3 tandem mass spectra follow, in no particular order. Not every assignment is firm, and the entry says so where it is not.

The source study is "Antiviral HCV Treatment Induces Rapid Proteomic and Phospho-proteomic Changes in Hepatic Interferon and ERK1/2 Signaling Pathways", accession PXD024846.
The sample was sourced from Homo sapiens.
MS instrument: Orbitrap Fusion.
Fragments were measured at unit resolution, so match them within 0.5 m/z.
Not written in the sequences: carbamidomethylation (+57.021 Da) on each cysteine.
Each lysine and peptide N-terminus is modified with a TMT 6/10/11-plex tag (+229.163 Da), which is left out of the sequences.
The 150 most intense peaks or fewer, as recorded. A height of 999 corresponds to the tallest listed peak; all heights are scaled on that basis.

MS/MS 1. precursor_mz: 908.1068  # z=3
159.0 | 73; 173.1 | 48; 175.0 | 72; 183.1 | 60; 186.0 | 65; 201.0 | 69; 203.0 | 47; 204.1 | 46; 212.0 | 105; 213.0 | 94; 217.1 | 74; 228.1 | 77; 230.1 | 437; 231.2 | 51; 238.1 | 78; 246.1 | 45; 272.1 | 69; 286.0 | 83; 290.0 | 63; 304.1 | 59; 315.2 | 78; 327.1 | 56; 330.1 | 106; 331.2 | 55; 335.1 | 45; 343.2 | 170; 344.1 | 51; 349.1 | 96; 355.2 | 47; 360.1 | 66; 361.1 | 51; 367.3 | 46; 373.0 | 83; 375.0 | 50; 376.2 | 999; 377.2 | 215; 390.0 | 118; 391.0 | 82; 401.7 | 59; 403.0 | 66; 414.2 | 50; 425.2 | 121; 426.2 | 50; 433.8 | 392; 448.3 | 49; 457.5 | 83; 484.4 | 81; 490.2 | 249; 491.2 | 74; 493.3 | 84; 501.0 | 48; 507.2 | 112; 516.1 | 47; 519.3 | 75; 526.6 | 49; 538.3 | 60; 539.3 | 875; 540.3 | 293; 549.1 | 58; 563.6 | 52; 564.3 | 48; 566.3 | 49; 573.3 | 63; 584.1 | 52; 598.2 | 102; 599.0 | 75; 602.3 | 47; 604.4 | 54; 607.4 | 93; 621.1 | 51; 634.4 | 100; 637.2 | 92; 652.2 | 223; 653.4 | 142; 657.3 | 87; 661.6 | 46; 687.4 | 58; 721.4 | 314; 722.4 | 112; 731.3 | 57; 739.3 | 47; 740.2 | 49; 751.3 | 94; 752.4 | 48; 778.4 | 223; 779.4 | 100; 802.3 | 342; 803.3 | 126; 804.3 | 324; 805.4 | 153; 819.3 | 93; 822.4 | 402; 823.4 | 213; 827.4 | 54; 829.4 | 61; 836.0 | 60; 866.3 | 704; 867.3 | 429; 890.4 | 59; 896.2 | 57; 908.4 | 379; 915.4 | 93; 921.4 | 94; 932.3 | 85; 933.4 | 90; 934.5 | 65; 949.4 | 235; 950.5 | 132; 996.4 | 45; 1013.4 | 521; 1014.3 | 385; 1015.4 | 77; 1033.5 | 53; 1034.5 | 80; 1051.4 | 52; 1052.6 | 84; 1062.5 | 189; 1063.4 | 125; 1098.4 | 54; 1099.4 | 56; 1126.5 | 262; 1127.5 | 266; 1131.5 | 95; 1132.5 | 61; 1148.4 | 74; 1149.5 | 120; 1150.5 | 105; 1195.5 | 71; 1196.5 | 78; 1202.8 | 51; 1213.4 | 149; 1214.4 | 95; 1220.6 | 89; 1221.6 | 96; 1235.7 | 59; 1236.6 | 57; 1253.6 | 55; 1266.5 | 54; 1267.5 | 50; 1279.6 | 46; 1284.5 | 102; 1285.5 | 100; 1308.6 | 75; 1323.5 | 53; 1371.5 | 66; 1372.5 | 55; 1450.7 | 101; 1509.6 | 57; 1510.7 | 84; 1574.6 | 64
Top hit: LM(+15.99)FNDFLSASSDTQTS(+79.97)LYK (confidence 0.95)
Modified residues: oxidation on M2 and phosphorylation on S16
Monoisotopic mass: 2721.3014 Da
Bond coverage: 14 of 18
From protein: Hydroxymethylglutaryl-CoA synthase, mitochondrial (HMGCS2, P54868)
Location: 315-333
Protein's organism: Homo sapiens
What each peak is:
m/z 376.2: y1
m/z 539.3: y2
m/z 652.2: y3
m/z 819.3: y4
m/z 1149.5: y7
m/z 1509.6: y11
m/z 343.2: b1
m/z 490.2: b2
m/z 637.2: b3
m/z 751.3: b4
m/z 866.3: b5
m/z 433.8: b5(2+)
m/z 1013.4: b6
m/z 507.2: b6(2+)
m/z 1126.5: b7
m/z 1213.4: b8
m/z 607.4: b8(2+)
m/z 1284.5: b9
m/z 634.4: y3-18
m/z 721.4: y4-98
m/z 802.3: y4-17
m/z 822.4: y5-98
m/z 1131.5: y7-18
m/z 1253.6: y9-98
m/z 1034.5: y16-18(2+)
m/z 996.4: b6-17
m/z 1196.5: b8-17
m/z 778.4: b12-18(2+)
m/z 315.2: a1
m/z 377.2: y1+i
m/z 491.2: b2+i
m/z 540.3: y2+i
m/z 722.4: y4-98+i
m/z 752.4: b4+i
m/z 803.3: y4-17+i
m/z 823.4: y5-98+i
m/z 867.3: b5+i
m/z 1014.3: b6+i
m/z 1150.5: y7+i
m/z 1214.4: b8+i
m/z 1285.5: b9+i

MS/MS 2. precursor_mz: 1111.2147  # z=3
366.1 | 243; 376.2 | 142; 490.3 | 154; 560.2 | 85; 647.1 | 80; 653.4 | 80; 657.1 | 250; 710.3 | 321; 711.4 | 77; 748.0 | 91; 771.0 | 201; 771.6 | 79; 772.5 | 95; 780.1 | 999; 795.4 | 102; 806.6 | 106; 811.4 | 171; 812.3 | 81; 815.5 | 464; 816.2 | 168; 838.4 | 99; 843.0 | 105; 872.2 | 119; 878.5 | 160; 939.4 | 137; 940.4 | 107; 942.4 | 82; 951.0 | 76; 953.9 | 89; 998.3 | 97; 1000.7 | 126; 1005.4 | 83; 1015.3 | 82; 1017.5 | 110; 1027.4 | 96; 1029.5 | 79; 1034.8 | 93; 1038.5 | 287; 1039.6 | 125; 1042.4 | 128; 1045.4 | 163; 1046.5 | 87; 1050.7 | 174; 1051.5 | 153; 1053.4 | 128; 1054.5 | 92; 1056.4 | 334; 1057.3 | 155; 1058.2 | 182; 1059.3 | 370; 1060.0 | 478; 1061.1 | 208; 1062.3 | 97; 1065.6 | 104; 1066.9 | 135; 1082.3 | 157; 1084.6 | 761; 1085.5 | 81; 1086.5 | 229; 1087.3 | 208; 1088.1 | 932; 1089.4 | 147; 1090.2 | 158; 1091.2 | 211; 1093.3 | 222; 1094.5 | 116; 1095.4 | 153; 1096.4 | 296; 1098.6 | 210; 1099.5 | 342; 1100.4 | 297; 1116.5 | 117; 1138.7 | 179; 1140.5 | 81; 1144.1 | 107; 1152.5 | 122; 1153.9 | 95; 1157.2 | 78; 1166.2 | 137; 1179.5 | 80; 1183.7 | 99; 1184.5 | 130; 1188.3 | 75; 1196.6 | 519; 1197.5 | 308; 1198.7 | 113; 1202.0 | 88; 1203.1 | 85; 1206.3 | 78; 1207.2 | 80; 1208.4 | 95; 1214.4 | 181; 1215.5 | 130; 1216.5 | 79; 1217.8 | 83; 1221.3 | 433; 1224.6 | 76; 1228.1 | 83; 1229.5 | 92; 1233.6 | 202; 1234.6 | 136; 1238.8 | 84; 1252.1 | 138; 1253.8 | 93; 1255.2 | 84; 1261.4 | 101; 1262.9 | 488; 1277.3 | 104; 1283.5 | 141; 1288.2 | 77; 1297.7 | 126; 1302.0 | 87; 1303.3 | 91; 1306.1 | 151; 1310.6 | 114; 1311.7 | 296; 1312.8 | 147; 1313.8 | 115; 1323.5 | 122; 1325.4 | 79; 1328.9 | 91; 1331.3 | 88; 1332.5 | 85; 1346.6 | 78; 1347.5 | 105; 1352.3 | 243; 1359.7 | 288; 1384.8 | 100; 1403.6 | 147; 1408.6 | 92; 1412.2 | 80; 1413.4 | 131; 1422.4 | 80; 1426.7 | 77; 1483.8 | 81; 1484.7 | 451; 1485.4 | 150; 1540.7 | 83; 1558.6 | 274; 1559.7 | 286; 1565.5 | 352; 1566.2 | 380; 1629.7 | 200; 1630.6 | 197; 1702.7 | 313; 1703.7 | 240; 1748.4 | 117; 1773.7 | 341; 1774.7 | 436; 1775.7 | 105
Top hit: QLAFS(+79.97)TVGTPDYIAPEVFM(+15.99)QTGYNK (confidence 0.90) or QLAFST(+79.97)VGTPDYIAPEVFM(+15.99)QTGYNK (confidence 0.05)
Same sequence; the site is what is uncertain.
Modified residues: phosphorylation on S5 and oxidation on M19
Monoisotopic mass: 3330.6289 Da
Bond coverage: 15 of 24
From protein: Serine/threonine-protein kinase 38 (STK38, Q15208)
Location: 277-301
Protein's organism: Homo sapiens
What each peak is, taking the likeliest candidate:
m/z 376.2: y1
m/z 490.3: y2
m/z 653.4: y3
m/z 710.3: y4
m/z 811.4: y5
m/z 939.4: y6
m/z 1086.5: y7
m/z 1233.6: y8
m/z 1332.5: y9
m/z 1558.6: y11
m/z 1629.7: y12
m/z 815.5: y12(2+)
m/z 1060.0: y16(2+)
m/z 1138.7: y18(2+)
m/z 1056.4: b7
m/z 1426.7: b11
m/z 795.4: b12(2+)
m/z 1702.7: b13
m/z 1773.7: b14
m/z 1311.7: b21(2+)
m/z 1346.6: y22-98(2+)
m/z 1096.4: b8-17
m/z 1116.5: b9-98
m/z 1262.9: b21-98(2+)
m/z 1283.5: a10
m/z 711.4: y4+i
m/z 812.3: y5+i
m/z 1057.3: b7+i
m/z 1234.6: y8+i
m/z 1559.7: y11+i
m/z 1630.6: y12+i
m/z 1703.7: b13+i
m/z 1774.7: b14+i

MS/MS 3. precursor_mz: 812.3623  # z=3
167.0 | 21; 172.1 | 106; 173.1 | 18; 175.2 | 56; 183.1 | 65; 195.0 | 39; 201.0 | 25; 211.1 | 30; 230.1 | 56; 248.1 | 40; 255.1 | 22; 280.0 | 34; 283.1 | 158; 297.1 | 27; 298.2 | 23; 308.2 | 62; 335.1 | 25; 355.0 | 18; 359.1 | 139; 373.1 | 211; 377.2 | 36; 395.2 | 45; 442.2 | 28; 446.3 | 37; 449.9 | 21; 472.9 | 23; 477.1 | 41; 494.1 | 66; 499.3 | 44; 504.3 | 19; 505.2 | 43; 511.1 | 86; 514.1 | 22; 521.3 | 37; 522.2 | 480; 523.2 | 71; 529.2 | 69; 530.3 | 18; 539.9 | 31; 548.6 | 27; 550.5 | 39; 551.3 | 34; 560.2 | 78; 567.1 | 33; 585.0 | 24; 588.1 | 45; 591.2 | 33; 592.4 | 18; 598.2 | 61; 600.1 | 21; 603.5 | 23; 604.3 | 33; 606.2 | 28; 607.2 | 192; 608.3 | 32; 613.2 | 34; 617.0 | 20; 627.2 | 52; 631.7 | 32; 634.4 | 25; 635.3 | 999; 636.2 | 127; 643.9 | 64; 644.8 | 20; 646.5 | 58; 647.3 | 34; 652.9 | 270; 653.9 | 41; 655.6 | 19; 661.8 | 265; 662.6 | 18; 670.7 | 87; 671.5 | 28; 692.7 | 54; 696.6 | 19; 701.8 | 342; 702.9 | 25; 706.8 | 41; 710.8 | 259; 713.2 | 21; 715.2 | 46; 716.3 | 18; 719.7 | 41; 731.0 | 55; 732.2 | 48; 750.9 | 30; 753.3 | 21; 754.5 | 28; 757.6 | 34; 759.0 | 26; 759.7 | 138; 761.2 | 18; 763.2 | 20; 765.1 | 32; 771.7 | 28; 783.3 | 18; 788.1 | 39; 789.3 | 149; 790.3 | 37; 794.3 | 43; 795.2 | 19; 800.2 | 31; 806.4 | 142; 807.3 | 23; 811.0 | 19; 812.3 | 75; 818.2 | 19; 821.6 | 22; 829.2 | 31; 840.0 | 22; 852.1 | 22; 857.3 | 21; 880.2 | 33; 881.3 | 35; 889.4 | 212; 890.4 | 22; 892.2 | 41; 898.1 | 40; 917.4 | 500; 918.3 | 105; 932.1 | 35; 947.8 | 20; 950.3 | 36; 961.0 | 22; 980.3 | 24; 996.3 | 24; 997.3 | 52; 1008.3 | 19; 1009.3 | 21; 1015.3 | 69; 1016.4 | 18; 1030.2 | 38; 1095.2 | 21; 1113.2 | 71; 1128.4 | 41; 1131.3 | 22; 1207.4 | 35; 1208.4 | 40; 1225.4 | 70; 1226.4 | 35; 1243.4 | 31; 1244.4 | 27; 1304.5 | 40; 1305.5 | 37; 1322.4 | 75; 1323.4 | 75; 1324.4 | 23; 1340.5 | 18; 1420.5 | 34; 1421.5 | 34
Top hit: EYIPGQPPLSQS(+79.97)SDSS(+79.97)PTR (confidence 0.65) or EYIPGQPPLS(+79.97)QSSDSS(+79.97)PTR (confidence 0.20) or EYIPGQPPLSQSS(+79.97)DSS(+79.97)PTR (confidence 0.10)
Same sequence; the site is what is uncertain.
From protein: Bifunctional glutamate/proline--tRNA ligase (EPRS1, P07814)
Location: 871-889
Protein's organism: Homo sapiens
What each peak is, taking the likeliest candidate:
m/z 373.1: y3
m/z 627.2: y5
m/z 829.2: y7
m/z 996.3: y8
m/z 1421.5: y12
m/z 759.7: y13(2+)
m/z 359.1: b1
m/z 522.2: b2
m/z 635.3: b3
m/z 789.3: b5
m/z 917.4: b6
m/z 442.2: y4-98
m/z 529.2: y5-98
m/z 1420.5: y13-98
m/z 710.8: y13-98(2+)
m/z 607.2: a3
m/z 889.4: a6
m/z 806.4: precursor-18(3+)
m/z 530.3: y5-98+i
m/z 636.2: b3+i
m/z 790.3: b5+i
m/z 918.3: b6+i